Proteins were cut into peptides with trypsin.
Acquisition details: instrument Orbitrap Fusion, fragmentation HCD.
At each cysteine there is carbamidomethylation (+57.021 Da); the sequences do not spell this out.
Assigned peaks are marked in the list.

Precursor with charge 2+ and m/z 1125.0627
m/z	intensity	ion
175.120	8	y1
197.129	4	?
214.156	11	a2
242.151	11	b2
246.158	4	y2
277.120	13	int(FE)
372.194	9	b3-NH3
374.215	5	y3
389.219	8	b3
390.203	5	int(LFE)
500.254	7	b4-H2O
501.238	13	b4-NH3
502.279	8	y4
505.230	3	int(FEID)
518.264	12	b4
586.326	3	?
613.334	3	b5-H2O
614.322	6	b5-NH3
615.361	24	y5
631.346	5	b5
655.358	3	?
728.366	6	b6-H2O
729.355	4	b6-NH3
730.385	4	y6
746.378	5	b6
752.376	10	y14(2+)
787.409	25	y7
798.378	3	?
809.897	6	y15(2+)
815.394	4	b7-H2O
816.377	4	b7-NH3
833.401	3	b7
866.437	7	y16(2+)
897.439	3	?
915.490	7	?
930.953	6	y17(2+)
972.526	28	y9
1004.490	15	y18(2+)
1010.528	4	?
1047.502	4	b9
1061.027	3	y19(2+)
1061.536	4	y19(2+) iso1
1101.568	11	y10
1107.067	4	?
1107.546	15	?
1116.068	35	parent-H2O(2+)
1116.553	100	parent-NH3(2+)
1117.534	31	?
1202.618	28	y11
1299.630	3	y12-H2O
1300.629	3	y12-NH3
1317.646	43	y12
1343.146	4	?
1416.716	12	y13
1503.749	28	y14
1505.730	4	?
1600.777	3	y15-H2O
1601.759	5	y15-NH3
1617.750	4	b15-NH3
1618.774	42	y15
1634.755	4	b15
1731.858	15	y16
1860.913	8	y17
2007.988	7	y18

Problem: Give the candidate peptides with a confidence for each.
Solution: QLFEIDSVDTEGKGDIQQAR
How sure: near certain

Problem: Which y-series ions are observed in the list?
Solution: y1, y2, y3, y4, y5, y6, y7, y9, y10, y11, y12, y13, y14, y15, y16, y17, y18 and y19.

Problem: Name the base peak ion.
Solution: Peak at m/z 1116.553, assigned parent-NH3(2+): the whole peptide after loss of ammonia.

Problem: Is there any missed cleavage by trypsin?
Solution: The missed-cleavage count is 1, with no cut after K13.

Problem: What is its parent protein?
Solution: BAG family molecular chaperone regulator 5 (BAG5, Q9UL15), residues 49 to 68.